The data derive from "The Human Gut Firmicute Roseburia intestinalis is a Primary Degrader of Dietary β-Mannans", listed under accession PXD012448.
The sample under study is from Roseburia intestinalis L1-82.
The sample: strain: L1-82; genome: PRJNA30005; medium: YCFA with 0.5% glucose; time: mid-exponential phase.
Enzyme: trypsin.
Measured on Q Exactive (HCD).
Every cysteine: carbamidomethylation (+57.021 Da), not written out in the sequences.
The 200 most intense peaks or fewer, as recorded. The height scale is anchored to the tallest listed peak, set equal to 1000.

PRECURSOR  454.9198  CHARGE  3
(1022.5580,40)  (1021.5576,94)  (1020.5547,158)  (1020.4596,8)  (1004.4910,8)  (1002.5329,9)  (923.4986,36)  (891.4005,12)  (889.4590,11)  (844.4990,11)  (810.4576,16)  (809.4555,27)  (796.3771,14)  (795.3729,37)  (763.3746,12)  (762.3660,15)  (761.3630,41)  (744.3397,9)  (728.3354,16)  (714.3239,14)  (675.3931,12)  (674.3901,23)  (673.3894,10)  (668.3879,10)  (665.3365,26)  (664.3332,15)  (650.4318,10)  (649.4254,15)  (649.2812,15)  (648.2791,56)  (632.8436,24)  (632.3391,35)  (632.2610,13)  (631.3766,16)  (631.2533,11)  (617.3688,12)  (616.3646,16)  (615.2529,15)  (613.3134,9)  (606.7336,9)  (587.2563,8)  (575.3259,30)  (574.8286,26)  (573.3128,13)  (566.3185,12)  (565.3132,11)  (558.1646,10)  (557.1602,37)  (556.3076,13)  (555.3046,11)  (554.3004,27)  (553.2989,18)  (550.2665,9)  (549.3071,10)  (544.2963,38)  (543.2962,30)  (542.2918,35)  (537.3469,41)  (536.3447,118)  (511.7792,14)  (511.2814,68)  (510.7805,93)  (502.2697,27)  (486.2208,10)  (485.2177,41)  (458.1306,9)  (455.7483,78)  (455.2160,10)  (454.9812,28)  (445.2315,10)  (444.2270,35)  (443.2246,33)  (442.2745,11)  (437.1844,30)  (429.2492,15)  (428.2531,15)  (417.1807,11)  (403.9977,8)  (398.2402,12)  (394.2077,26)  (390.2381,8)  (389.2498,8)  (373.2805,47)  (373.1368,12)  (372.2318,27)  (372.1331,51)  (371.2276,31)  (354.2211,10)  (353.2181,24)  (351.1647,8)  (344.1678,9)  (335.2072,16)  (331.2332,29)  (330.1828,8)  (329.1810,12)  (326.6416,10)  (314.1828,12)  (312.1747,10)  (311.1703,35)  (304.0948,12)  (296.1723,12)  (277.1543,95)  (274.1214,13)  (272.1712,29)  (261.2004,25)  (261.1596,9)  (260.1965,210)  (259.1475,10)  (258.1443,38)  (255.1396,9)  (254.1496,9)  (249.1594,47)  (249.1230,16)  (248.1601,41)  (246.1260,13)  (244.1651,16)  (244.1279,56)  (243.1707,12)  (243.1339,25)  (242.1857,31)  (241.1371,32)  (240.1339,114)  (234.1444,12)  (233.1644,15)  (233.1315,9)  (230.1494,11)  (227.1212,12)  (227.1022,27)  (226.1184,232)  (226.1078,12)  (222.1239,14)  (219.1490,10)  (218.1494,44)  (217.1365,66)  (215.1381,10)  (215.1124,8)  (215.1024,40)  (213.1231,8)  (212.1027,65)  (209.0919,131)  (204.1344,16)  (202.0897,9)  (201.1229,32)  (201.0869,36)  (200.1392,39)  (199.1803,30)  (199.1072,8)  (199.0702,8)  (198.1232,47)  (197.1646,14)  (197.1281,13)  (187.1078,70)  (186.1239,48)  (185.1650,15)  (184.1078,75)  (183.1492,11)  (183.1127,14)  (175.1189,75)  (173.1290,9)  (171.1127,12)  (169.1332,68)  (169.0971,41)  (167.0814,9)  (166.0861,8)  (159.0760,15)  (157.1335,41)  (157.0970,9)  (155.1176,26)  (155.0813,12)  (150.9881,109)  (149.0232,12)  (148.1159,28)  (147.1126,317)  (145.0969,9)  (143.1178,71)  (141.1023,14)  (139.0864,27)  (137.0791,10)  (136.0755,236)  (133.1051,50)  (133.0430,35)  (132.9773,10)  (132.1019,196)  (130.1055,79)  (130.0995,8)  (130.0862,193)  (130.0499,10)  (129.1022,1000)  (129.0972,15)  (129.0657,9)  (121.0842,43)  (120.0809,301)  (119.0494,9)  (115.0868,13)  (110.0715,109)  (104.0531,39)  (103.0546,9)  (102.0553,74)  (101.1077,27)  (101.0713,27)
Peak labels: y1-H2O = 129.10 | y1 = 147.11 | Y immonium = 136.08 | y2 = 260.20 | y1-NH3 = 130.09 | y8 = 1020.55 | y4 = 536.34 | y8 iso1 = 1021.56 | y8++ = 510.78 | a2 = 187.11 | y8++ iso1 = 511.28 | internal-PNCIY = 648.28 | internal-PNC = 372.13 | y3 = 373.28 | y4 iso1 = 537.35 | internal-PNCIYI = 761.36 | internal-PNCI = 485.22 | b2 = 215.10 | y8 iso2 = 1022.56 | y7 = 923.50 | C(cam) immonium = 133.04 | y10++ = 632.34 | y2-H2O = 242.19 | internal-CIY = 437.18 | y9++ iso1 = 575.33 | y1 iso1 = 148.12 | y6 = 809.46 | y8-NH3++ = 502.27 | K immonium = 101.11 | y9++ = 574.83 | y2 iso1 = 261.20 | y10++ iso1 = 632.84 | y6 iso1 = 810.46 | y5 = 649.43 | internal-PNCIY iso1 = 649.28 | internal-PNCIYI iso1 = 762.37 | b6 = 714.32 | y8++ iso2 = 511.78 | y2-NH3 = 243.17 | y9-NH3++ = 566.32 | internal-PNCIYI iso2 = 763.37 | internal-PNC iso1 = 373.14 | Y immonium iso1 = 137.08 | internal-PNCI iso1 = 486.22 | y5 iso1 = 650.43 | internal-CIYI = 550.27 | internal-IYI = 390.24
Ranked matches:
1. VDKPNCIYILK (99%)
Mods: only the fixed ones
Chemical formula: C62H103N15O17S
Monoisotopic mass: 1361.7377 Da
Mass error: -0.1 ppm
Intensity explained: 44%
Bond coverage: 10 of 10
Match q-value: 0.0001
Protein: 6-phosphogluconolactonase (pgl_2, C7GD36)
Protein positions: 339-349
Organism: Roseburia intestinalis